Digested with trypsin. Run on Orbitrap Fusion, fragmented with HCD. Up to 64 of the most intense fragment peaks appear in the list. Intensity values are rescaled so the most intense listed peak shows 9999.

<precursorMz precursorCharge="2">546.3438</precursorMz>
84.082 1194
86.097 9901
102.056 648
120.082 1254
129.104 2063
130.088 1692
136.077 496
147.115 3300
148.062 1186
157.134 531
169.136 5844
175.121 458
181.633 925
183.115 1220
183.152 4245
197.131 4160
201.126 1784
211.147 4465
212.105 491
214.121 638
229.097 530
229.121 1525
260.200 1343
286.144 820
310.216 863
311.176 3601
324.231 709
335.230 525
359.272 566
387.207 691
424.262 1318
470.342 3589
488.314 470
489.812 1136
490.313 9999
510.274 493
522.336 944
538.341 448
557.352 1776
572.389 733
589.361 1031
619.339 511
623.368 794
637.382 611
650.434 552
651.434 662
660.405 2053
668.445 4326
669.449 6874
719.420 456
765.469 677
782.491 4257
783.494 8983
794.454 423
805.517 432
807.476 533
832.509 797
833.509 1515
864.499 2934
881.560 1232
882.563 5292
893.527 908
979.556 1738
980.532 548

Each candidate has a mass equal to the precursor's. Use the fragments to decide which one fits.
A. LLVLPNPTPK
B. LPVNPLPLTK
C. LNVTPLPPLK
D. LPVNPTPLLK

(D)
Compare the matched b and y ions: 3 for A, 8 for B, 4 for C and 12 for D.

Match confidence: firm, 99%
Fragment annotation: 84.082 K-NH3 immonium, 86.097 L/I immonium, 129.104 y1-H2O, 130.088 y1-NH3, 147.115 y1, 183.152 a2, 211.147 b2, 260.200 y2, 310.216 b3, 311.176 internal PVN, 324.231 internal PLL, 424.262 b4, 470.342 y4, 489.812 y9++, 522.336 internal PTPLL, 650.434 y6-H2O, 668.445 y6, 719.420 b7, 765.469 y7-NH3, 782.491 y7, 832.509 b8, 881.560 y8